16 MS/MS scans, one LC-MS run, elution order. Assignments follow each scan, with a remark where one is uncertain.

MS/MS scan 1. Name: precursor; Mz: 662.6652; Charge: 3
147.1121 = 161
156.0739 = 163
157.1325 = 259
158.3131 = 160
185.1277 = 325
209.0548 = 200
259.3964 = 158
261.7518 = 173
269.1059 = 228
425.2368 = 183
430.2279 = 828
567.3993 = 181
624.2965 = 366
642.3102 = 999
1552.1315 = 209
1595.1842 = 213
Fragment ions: 147.1121 y1 +K | 430.2279 y4 +GPE | 642.3102 y6 +PD | 185.1277 b2 +IA | 624.2965 y6-H2O | 157.1325 a2 | 269.1059 internal MH
Top hit: IAMHLANQHQTVPDGPEK, probability 60%

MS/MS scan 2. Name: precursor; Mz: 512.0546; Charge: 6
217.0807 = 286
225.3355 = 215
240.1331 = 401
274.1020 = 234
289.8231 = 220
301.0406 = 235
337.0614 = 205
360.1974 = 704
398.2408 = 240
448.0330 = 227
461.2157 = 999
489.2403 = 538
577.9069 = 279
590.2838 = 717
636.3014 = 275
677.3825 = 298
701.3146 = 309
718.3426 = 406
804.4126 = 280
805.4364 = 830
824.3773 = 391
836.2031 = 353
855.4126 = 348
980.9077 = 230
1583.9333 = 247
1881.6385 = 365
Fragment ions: no assignments
Top hit: not identified

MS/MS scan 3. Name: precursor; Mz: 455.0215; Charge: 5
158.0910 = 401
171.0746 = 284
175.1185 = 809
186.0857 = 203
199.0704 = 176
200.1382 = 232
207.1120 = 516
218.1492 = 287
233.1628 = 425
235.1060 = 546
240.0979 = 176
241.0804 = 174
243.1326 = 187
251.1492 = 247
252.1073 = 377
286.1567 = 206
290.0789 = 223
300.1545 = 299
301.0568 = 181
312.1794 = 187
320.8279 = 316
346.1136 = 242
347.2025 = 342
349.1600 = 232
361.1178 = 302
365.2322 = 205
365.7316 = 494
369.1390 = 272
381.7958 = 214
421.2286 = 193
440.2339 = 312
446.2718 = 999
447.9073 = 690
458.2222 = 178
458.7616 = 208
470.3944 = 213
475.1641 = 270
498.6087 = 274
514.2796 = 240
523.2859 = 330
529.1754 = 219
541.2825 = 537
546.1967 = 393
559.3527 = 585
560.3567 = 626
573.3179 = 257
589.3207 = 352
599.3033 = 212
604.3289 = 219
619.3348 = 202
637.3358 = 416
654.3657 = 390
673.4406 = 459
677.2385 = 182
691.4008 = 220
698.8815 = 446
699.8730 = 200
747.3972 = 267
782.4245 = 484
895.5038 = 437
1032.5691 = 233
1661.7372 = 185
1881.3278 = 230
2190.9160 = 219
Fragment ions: 175.1185 y1 +R | 312.1794 y2 +H | 440.2339 y3 +Q | 541.2825 y4 +T | 654.3657 y5 +I | 782.4245 y6 +Q | 895.5038 y7 +I | 1032.5691 y8 +H | 698.8815 y12^2+ | 747.3972 y13^2+ +P | 498.6087 y13^3+ | 186.0857 b2 +NA | 346.1136 b3 +C(cam) | 475.1641 b4 +E | 546.1967 b5 +A | 677.2385 b6 +M | 637.3358 y5-NH3 | 529.1754 b5-NH3 | 158.0910 a2 | 252.1073 internal GGH | 349.1600 internal PGGH | 361.1178 internal AC(cam)E | 599.3033 internal PGGHLH
Top hit: NAC(cam)EAMTPGGHLHIQITQHR, probability 99%
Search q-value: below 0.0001 | Source protein: histidine kinase (NITMOv2_0569, A0A0K2G7U8) | Position in protein: 514-533

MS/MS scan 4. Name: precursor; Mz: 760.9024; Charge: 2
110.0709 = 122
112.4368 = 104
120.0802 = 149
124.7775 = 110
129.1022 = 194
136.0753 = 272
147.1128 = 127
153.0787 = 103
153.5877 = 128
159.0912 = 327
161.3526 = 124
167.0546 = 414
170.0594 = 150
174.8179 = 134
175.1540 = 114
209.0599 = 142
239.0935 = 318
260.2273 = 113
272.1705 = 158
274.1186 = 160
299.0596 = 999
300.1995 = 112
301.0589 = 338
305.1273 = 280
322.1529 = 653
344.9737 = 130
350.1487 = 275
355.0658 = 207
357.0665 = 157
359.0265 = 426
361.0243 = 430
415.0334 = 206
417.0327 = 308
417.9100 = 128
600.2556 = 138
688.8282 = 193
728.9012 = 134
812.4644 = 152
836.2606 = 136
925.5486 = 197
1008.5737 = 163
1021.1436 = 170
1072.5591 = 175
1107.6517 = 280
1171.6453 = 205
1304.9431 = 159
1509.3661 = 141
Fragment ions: 147.1128 y1 +K | 812.4644 y7 | 925.5486 y8 +I | 1171.6453 y10 +VM(ox) | 350.1487 b2 +WY | 129.1022 y1-H2O | 1107.6517 y10-CH4SO | 322.1529 a2 | 728.9012 precursor-CH4SO^2+ | 136.0753 Y immonium | 159.0912 W immonium
Top hit: WYVM(ox)IQRPLGNK, probability 90%
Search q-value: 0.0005 | Source protein: Putative Nitrite oxidoreductase, cytochrome c containing membrane subunit (NITMOv2_3640, A0A0K2GHE3) | Position in protein: 496-507

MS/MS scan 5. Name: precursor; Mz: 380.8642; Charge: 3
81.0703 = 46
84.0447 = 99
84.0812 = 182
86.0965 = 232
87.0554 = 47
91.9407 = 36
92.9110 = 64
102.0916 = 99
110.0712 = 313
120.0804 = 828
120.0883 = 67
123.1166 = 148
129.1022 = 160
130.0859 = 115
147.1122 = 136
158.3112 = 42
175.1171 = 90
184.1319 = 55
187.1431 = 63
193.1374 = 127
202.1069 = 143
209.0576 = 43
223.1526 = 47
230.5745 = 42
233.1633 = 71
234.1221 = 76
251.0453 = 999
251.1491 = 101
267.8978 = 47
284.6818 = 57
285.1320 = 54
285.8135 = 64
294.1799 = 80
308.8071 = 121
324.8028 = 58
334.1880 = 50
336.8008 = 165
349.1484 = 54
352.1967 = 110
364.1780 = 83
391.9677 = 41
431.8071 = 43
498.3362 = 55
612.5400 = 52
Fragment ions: 147.1122 y1 +K | 294.1799 y2 +F | 352.1967 b3 +TLH | 129.1022 y1-H2O | 130.0859 y1-NH3 | 334.1880 b3-H2O | 187.1431 a2 | 349.1484 internal FSN | 84.0812 K-NH3 immonium | 86.0965 L/I immonium | 87.0554 N immonium | 110.0712 H immonium | 120.0804 F immonium
Top hit: TLHFSNFFK, probability 90%
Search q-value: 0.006 | Source protein: NADH-quinone oxidoreductase, subunit F (nuoF, A0A0K2GHL7) | Position in protein: 333-341

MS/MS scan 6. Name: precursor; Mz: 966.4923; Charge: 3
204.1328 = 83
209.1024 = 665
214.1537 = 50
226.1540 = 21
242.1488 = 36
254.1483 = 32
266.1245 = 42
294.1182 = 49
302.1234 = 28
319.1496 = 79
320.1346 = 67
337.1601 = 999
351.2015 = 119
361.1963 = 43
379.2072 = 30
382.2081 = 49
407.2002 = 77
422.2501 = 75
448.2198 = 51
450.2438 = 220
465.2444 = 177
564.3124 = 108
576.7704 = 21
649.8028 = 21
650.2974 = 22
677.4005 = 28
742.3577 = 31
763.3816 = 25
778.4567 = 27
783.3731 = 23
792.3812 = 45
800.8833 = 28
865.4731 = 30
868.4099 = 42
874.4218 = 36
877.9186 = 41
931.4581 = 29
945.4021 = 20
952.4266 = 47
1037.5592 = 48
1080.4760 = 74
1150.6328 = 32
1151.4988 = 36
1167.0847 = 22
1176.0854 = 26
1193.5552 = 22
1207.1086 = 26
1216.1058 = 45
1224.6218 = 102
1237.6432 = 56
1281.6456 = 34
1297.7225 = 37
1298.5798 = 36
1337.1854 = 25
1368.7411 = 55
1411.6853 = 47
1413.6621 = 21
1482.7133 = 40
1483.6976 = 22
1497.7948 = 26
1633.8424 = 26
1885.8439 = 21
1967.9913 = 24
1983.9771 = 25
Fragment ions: 204.1328 y2 +GK | 351.2015 y3 +F | 465.2444 y4 +N | 564.3124 y5 +V | 677.4005 y6 +I | 778.4567 y7 +T | 865.4731 y8 +S | 1037.5592 y10 +AT | 1150.6328 y11 +L | 1297.7225 y12 +F | 1368.7411 y13 +A | 1633.8424 y15 +HQ | 1176.0854 y22^2+ | 1224.6218 y23^2+ +P | 209.1024 b2 +AH | 337.1601 b3 +Q | 450.2438 b4 +I | 800.8833 b15^2+ | 874.4218 b16^2+ +F | 448.2198 y4-NH3 | 1167.0847 y22-H2O^2+ | 1216.1058 y23-NH3^2+ | 319.1496 b3-H2O | 320.1346 b3-NH3 | 792.3812 b15-NH3^2+ | 422.2501 a4 | 214.1537 internal QI-CO | 242.1488 internal QI | 254.1483 internal PGV | 266.1245 internal HQ | 379.2072 internal HQI | 382.2081 internal PGVQ
Top hit: AHQIPGVQTC(cam)ATHQAFLATSTIVNFGK, probability 99%
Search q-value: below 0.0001 | Source protein: TniQ domain-containing protein (NITMOv2_0117, A0A0K2G7H6) | Position in protein: 148-174

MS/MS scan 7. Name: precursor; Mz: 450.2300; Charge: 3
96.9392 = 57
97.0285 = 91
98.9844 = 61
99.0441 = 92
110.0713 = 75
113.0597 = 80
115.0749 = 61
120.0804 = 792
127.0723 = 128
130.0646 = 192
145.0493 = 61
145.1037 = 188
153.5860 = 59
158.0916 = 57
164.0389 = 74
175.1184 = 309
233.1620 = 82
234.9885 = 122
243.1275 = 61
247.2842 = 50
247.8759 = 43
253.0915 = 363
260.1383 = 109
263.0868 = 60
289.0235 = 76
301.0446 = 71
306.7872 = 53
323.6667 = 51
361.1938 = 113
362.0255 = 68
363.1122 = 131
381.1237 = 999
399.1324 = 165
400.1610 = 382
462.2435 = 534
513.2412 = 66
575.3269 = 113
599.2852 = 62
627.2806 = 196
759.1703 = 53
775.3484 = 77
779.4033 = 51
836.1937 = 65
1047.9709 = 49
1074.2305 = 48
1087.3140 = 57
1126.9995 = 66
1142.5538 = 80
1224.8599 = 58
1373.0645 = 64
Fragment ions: 175.1184 y1 +R | 361.1938 y2 +W | 462.2435 y3 +T | 575.3269 y4 +L | 253.0915 b2 +DH | 400.1610 b3 +F | 513.2412 b4 +L | 627.2806 b5 +N | 158.0916 y1-NH3 | 110.0713 H immonium | 120.0804 F immonium
Top hit: DHFLNFLTWR, probability 99%
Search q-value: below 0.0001 | Source protein: Uncharacterized protein (NITMOv2_0925, A0A0K2G915) | Position in protein: 27-36

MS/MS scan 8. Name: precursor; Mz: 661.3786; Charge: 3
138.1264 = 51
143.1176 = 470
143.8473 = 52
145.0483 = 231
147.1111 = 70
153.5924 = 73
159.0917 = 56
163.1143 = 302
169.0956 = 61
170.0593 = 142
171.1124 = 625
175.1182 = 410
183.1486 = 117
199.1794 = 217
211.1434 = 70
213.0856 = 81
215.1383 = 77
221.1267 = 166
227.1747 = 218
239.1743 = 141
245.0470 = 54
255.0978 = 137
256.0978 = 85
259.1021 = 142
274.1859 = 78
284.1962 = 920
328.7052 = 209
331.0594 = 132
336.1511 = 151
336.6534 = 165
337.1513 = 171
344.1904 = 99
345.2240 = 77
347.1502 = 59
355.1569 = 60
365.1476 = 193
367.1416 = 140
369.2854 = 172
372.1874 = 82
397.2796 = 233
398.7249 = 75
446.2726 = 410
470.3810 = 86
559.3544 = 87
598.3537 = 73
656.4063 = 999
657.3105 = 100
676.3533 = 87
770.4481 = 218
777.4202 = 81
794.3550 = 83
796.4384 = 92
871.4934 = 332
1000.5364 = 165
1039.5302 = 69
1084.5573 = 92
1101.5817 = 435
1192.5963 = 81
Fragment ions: 175.1182 y1 +R | 274.1859 y2 +V | 345.2240 y3 +A | 446.2726 y4 +T | 559.3544 y5 +L | 656.4063 y6 +P | 328.7052 y6^2+ | 770.4481 y7 +N | 871.4934 y8 +T | 1000.5364 y9 +E | 1101.5817 y10 +T | 171.1124 b2 +AV | 284.1962 b3 +L | 397.2796 b4 +L | 1084.5573 y10-NH3 | 143.1176 a2 | 369.2854 a4 | 183.1486 internal PL-CO | 199.1794 internal LL-CO | 211.1434 internal PL | 215.1383 internal IT | 227.1747 internal LL | 259.1021 internal GSN | 372.1874 internal IGSN
Top hit: AVLLIGSNITETNPLTAVR, probability 99%
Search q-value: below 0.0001 | Source protein: Putative NADH-quinone oxidoreductase, subunit G (NITMOv2_0163, A0A0K2G6N0) | Position in protein: 400-418

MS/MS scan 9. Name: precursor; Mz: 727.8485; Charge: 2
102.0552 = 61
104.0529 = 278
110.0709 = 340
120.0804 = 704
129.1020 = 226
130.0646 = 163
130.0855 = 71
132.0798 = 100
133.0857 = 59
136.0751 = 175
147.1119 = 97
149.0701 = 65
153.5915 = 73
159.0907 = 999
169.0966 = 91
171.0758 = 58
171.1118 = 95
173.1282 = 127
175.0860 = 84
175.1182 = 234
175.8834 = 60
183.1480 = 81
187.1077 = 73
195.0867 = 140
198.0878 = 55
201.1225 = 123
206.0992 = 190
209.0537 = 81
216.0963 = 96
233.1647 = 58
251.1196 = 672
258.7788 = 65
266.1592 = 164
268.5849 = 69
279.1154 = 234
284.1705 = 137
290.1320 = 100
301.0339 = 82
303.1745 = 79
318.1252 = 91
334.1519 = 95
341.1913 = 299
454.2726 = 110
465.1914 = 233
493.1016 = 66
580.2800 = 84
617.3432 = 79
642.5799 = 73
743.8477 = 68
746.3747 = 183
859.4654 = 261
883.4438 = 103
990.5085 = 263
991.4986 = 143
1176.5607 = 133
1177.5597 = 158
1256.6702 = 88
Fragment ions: 147.1119 y1 +K | 284.1705 y2 +H | 341.1913 y3 +G | 454.2726 y4 +L | 617.3432 y5 +Y | 746.3747 y6 +E | 859.4654 y7 +L | 990.5085 y8 +M | 279.1154 b2 +MF | 465.1914 b3 +W | 129.1020 y1-H2O | 130.0855 y1-NH3 | 266.1592 y2-H2O | 580.2800 y9-NH3^2+ | 251.1196 a2 | 171.1118 internal LG | 195.0867 internal GH | 290.1320 internal WM-CO | 318.1252 internal WM | 334.1519 internal FW | 102.0552 E immonium | 104.0529 M immonium | 110.0709 H immonium | 120.0804 F immonium | 136.0751 Y immonium | 159.0907 W immonium
Top hit: MFWMLEYLGHK, probability 99%
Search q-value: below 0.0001 | Source protein: Sulfurtransferase (NITMOv2_3597, A0A0K2GGM9) | Position in protein: 98-108

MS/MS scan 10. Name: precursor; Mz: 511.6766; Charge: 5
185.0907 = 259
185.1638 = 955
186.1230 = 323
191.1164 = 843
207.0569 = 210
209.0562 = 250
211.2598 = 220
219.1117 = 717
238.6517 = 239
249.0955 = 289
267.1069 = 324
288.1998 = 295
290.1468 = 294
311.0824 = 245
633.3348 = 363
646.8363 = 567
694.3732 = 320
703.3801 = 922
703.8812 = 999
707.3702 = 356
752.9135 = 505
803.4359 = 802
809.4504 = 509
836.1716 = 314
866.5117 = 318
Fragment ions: 646.8363 y11^2+ | 703.3801 y12^2+ +L | 752.9135 y13^2+ +V | 809.4504 y14^2+ +L | 694.3732 y12-H2O^2+ | 703.8812 y12^2+ iso1
Top hit: ETDLEHVILVLNTIRGDRDFAK, probability 60%

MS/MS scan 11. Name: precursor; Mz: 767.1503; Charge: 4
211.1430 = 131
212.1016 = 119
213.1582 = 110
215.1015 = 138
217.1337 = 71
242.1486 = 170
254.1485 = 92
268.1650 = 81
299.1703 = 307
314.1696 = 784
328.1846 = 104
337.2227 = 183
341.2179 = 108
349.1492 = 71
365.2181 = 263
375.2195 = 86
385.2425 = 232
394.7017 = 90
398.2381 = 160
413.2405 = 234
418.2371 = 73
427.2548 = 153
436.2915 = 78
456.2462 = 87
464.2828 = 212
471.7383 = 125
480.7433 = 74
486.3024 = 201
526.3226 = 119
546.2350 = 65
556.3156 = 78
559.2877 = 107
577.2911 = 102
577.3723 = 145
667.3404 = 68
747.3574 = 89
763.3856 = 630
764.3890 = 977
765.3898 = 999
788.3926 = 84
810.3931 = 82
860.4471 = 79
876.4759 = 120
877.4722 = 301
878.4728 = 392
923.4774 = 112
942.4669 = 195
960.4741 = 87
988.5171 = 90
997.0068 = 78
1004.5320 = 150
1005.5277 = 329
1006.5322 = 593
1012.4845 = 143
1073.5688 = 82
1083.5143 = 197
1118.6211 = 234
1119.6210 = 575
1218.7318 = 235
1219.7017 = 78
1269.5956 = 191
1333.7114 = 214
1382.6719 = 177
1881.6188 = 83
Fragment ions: 375.2195 y3 +VEK | 1012.4845 y8 | 1083.5143 y9 +A | 1269.5956 y10 +W | 1382.6719 y11 +L | 923.4774 y16^2+ | 997.0068 y17^2+ +F | 577.2911 b5 | 788.3926 b7 +PN | 394.7017 b7^2+ | 960.4741 b9 +AT | 480.7433 b9^2+ | 1073.5688 b10 +I | 988.5171 y17-NH3^2+ | 559.2877 b5-H2O | 942.4669 b9-H2O | 471.7383 b9-H2O^2+
Top hit: KM(ox)LTSPNATIFPGPLVLWAWNEHAVEK, probability 90%
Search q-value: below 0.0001 | Source protein: 2-oxoglutarate:ferredoxin oxidoreductase delta subunit (forD, A0A0K2G932) | Position in protein: 59-85

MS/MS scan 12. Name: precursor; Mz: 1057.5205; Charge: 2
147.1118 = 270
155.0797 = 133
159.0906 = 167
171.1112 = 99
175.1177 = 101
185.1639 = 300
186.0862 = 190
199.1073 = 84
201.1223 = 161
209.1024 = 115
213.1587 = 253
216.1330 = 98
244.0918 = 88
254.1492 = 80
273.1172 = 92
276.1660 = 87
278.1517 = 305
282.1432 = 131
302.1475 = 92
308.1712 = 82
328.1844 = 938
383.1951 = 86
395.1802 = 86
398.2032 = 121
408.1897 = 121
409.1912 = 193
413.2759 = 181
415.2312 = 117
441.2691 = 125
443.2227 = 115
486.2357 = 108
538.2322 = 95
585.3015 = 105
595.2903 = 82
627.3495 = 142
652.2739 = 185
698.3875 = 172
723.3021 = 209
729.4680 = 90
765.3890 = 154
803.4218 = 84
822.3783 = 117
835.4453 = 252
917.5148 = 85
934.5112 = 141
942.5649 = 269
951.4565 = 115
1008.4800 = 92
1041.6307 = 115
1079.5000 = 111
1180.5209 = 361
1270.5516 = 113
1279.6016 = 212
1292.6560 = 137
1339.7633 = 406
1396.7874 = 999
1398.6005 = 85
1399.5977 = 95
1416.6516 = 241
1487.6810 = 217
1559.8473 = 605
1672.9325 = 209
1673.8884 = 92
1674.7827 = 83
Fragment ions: 147.1118 y1 +K | 278.1517 y2 +M | 409.1912 y3 +M | 538.2322 y4 +E | 652.2739 y5 +N | 723.3021 y6 +A | 822.3783 y7 +V | 1180.5209 y10 +TEQ | 1279.6016 y11 +V | 1416.6516 y12 +H | 1487.6810 y13 +A | 951.4565 y16^2+ +DIW | 213.1587 b2 +VI | 328.1844 b3 +D | 441.2691 b4 +I | 627.3495 b5 +W | 698.3875 b6 +A | 835.4453 b7 +H | 934.5112 b8 +V | 1292.6560 b11 +TEQ | 185.1639 a2 | 413.2759 a4 | 171.1112 internal VA | 186.0862 internal AN | 201.1223 internal VT | 209.1024 internal AH | 244.0918 internal NE | 308.1712 internal AHV | 395.1802 internal WAH | 486.2357 internal DIWA | 159.0906 W immonium
Top hit: VIDIWAHVTEQVANEMMK, probability 99%
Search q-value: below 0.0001 | Source protein: DNA-directed RNA polymerase subunit beta' (rpoC, A0A0K2G9J9) | Position in protein: 670-687
Probable second peptide in the scan: GSGQLLYGPSNVGGVLNLITR (2+, m/z 1058.08): 175.1177 y1 | 276.1660 y2 | 443.2227 b5 | 942.5649 y9 | 1041.6307 y10 | 1339.7633 y13 | 1396.7874 y14 | 1559.8473 y15 | 1672.9325 y16

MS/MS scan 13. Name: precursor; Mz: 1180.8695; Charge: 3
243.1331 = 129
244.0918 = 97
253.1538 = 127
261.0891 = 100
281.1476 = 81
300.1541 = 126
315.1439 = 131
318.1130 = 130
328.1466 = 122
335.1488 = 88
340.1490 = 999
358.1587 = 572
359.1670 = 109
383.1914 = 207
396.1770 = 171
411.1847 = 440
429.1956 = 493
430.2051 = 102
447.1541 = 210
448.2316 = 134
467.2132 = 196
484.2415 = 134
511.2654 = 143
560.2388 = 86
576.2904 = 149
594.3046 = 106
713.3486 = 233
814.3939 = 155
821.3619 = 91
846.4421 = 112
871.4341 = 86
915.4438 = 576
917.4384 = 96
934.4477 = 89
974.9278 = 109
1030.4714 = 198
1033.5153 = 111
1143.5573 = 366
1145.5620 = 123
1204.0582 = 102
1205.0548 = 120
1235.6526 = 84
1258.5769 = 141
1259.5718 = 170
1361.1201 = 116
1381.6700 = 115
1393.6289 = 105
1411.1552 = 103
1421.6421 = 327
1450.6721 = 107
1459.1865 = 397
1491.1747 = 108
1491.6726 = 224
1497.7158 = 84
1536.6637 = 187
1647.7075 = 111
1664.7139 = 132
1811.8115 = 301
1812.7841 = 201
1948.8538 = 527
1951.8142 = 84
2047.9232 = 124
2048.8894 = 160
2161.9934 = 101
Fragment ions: 335.1488 y2 +C(cam)R | 448.2316 y3 +I | 576.2904 y4 +Q | 713.3486 y5 +H | 814.3939 y6 +T | 915.4438 y7 +T | 1030.4714 y8 +D | 1143.5573 y9 +L | 1258.5769 y10 +D | 1421.6421 y11 +Y | 1536.6637 y12 +D | 1664.7139 y13 +Q | 1811.8115 y14 +F | 1948.8538 y15 +H | 974.9278 y15^2+ | 2047.9232 y16 +V | 1491.1747 y23^2+ | 243.1331 b2 +EI | 358.1587 b3 +D | 429.1956 b4 +A | 560.2388 b5 +M | 1647.7075 y13-NH3 | 1459.1865 y23-CH4SO^2+ | 340.1490 b3-H2O | 411.1847 b4-H2O | 244.0918 internal QD | 300.1541 internal IDA | 315.1439 internal WQ | 318.1130 internal DAM | 511.2654 internal PVWQ | 821.3619 internal PVWQM(ox)Y | 1259.5718 y10 iso1 | 1491.6726 y23^2+ iso1
Top hit: EIDAMPVWQM(ox)YLVHFQDYDLDTTHQIC(cam)R, probability 99%
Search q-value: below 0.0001 | Source protein: Putative Nitrite oxidoreductase, alpha subunit (NITMOv2_4538, A0A0K2GJY5) | Position in protein: 476-503

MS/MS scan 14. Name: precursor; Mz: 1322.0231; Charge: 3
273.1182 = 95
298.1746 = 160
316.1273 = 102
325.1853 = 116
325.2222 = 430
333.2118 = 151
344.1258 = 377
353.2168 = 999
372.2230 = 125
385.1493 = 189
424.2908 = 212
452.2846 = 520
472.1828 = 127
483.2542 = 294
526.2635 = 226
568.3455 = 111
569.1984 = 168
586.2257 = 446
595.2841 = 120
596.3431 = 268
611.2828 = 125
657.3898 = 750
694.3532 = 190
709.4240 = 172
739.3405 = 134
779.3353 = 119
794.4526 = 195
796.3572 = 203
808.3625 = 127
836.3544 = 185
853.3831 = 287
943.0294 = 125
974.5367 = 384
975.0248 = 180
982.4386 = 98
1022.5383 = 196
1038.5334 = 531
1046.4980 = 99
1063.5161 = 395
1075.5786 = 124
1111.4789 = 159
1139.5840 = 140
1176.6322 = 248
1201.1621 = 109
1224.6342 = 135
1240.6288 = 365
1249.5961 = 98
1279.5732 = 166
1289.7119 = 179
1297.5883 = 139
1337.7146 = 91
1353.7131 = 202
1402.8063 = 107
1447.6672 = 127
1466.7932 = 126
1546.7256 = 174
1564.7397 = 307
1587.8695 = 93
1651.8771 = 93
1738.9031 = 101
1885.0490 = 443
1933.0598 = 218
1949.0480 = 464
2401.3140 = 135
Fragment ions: 333.2118 y3 +SVK | 657.3898 y6 +PNI | 794.4526 y7 +H | 1038.5334 y9 +PM(ox) | 1139.5840 y10 +T | 1240.6288 y11 +T | 1353.7131 y12 +I | 1466.7932 y13 +L | 1651.8771 y15 +GQ | 1738.9031 y16 +S | 1949.0480 y18 +PL | 975.0248 y18^2+ | 611.2828 b6 | 739.3405 b8 +GA | 853.3831 b9 +N | 1063.5161 b11 +PI | 1249.5961 b12 +W | 1564.7397 b15 +ESV | 974.5367 y9-CH4SO | 1075.5786 y10-CH4SO | 1176.6322 y11-CH4SO | 1289.7119 y12-CH4SO | 1402.8063 y13-CH4SO | 1587.8695 y15-CH4SO | 1885.0490 y18-CH4SO | 943.0294 y18-CH4SO^2+ | 836.3544 b9-NH3 | 1046.4980 b11-NH3 | 1447.6672 b14-H2O | 1546.7256 b15-H2O | 273.1182 internal SGQ | 298.1746 internal PLS | 325.1853 internal NPI | 344.1258 internal PMD | 353.2168 internal VPGV | 452.2846 internal PGVVV | 472.1828 internal PMDGA | 483.2542 internal PLSGQ | 526.2635 internal PIWE | 586.2257 internal PMDGAN
Top hit: GPIPMDGANPIWESVPGVVVPLSGQLITTPM(ox)HPNISVK, probability 90%
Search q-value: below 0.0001 | Source protein: Putative Nitrite oxidoreductase, membrane subunit (NITMOv2_3624, A0A0K2GGE5) | Position in protein: 48-85

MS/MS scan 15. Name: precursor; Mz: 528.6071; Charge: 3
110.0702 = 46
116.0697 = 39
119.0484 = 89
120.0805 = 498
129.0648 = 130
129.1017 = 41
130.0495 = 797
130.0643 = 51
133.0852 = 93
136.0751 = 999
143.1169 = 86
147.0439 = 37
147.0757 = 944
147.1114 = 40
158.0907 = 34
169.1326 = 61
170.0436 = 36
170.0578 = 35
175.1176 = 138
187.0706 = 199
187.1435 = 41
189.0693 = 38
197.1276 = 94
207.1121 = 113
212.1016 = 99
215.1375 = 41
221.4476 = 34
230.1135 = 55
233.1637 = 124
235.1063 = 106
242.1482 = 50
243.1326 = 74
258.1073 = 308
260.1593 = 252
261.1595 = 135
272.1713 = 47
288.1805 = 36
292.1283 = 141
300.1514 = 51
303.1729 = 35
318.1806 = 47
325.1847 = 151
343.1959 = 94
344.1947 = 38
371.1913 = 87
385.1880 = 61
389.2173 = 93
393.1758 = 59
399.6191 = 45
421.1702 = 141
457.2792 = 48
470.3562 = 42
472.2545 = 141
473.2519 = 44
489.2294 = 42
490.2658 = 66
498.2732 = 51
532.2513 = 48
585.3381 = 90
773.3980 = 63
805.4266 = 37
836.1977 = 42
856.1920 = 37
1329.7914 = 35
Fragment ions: 147.0757 y1 +Q | 260.1593 y2 +I | 261.1595 b2 +FL | 389.2173 b3 +Q | 490.2658 b4 +T | 129.0648 y1-H2O | 130.0495 y1-NH3 | 242.1482 y2-H2O | 243.1326 y2-NH3 | 371.1913 y3-H2O | 472.2545 b4-H2O | 585.3381 b5-H2O | 773.3980 b7-H2O | 233.1637 a2 | 187.0706 internal GE | 187.1435 internal TI-CO | 189.0693 internal MG | 197.1276 internal TI-H2O | 207.1121 internal YA-CO | 212.1016 internal QT-H2O | 215.1375 internal TI | 230.1135 internal QT | 235.1063 internal YA | 258.1073 internal AGE | 292.1283 internal YAG | 325.1847 internal LQT-H2O | 343.1959 internal LQT | 421.1702 internal YAGE | 120.0805 F immonium | 136.0751 Y immonium
Top hit: FLQTIMGIYAGEIQ, probability 90%
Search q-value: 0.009 | Source protein: fructose-bisphosphate aldolase (fbaB, A0A0K2GFX6) | Position in protein: 294-307

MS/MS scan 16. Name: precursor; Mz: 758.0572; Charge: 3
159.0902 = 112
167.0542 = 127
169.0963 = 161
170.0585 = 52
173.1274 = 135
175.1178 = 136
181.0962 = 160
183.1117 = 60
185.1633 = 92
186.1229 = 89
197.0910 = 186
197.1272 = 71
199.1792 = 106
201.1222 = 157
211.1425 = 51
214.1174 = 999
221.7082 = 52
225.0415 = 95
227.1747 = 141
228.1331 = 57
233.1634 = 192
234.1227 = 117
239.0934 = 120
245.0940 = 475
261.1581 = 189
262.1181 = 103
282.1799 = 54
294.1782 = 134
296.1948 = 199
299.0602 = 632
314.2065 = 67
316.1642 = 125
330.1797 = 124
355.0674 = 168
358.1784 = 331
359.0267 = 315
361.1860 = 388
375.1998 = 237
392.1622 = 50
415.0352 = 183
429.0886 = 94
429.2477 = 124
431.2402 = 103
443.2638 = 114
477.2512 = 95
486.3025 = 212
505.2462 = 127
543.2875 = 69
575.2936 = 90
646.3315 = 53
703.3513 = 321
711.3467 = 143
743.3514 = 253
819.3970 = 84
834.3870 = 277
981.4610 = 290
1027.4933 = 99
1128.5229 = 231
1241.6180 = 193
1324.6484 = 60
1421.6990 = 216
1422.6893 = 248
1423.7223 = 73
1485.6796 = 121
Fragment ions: 294.1782 y2 +FK | 431.2402 y3 +H | 575.2936 y5 +GS | 646.3315 y6 +A | 703.3513 y7 +G | 834.3870 y8 +M | 981.4610 y9 +F | 1128.5229 y10 +F | 1241.6180 y11 +L | 1485.6796 y13 +PM(ox) | 743.3514 y13^2+ | 214.1174 b2 +VN | 361.1860 b3 +F | 1324.6484 y12-CH4SO | 1421.6990 y13-CH4SO | 197.0910 b2-NH3 | 186.1229 a2 | 296.1948 internal LLS-H2O | 314.2065 internal LLS | 358.1784 internal IPM(ox) | 375.1998 internal NFL | 505.2462 internal PM(ox)LF
Top hit: VNFLLSIPM(ox)LFFMGAGSHFK, probability 99%
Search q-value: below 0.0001 | Source protein: Urate oxidase N-terminal domain-containing protein (NITMOv2_4065, A0A0K2GHX6) | Position in protein: 176-195

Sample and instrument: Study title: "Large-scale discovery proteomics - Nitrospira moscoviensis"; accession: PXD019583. Material from Nitrospira moscoviensis was analysed. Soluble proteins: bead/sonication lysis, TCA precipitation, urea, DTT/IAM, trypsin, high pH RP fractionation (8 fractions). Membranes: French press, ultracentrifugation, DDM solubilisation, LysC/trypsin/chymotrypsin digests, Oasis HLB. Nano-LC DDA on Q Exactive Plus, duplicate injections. The sample: run type: fraction series; strain: M-1; genome: NZ_CP011801.1; material: cells; medium: NOB mineral salts medium with nitrite; setting: membrane bioreactor, steady state; extract: soluble protein fraction, high pH reversed-phase fractionated; fraction: high pH fraction 8. Digest: trypsin.